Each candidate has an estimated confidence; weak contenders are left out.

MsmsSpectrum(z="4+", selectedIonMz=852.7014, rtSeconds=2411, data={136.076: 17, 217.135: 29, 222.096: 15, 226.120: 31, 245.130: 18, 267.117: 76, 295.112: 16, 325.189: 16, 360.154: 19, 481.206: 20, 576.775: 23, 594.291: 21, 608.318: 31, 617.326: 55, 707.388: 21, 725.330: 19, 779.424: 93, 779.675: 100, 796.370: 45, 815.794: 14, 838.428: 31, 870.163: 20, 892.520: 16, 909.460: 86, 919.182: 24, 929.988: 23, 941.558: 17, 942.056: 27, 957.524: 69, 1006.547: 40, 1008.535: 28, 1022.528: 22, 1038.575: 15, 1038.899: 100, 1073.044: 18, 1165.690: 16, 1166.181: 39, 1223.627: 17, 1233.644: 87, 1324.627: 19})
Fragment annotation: y16++ = 941.558; y20++ = 1165.690; y26+++ = 1038.575; b2+ = 295.112; b25+++ = 1022.528; a2+ = 267.117; imm(Y) = 136.076; y16++ 13C = 942.056
Sequence: MYPFDFYNPTHIVFGKDRLPEIDRLVPK (60%); else something unlisted (40%)
Observed mass: 3406.776 Da

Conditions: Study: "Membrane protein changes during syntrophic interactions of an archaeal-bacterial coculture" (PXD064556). Species listed for the study: Nitratidesulfovibrio vulgaris str. Hildenborough and Methanococcus maripaludis S2. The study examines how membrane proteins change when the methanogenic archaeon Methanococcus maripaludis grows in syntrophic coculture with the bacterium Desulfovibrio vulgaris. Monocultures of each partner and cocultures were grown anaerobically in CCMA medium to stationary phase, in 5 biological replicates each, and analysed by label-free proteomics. The sample: material: whole cells; medium: CCMA medium, anaerobic, 37 °C; time: stationary phase. Digestion: trypsin. Peptides were fragmented with HCD and the spectra were recorded on Orbitrap Exploris 480.